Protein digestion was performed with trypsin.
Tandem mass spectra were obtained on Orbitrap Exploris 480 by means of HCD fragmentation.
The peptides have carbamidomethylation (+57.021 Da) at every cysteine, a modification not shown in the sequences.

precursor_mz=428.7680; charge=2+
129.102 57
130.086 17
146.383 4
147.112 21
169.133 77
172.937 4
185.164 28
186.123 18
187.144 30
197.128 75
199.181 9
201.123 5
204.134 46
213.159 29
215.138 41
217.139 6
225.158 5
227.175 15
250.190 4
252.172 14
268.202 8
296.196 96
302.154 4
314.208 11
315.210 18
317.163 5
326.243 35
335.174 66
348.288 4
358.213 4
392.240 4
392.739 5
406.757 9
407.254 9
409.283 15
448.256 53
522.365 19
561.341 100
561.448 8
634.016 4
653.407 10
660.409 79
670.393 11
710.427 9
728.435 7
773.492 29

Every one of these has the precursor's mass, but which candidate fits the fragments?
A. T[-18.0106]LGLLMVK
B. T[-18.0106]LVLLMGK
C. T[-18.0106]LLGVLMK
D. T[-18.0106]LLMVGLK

Best fit: B
Matches among the b and y ions: 5 for A, 13 for B, 5 for C and 5 for D.

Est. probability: 0.90
Labelled peaks: y5 561.341, b3 296.196, y6 660.409, a2 169.133, b2 197.128, y3 335.174, y1-H2O 129.102, y4 448.256, y2 204.134, int(LVL) 326.243, int(LV) 213.159, y7 773.492, int(LV-CO) 185.164, y1 147.112, b5 522.365, y2-H2O 186.123, y1-NH3 130.086, int(LL) 227.175, b4 409.283, b6 653.407, int(LL-CO) 199.181, b7 710.427, a3 268.202, y3-H2O 317.163, int(LMG) 302.154, int(LLM) 358.213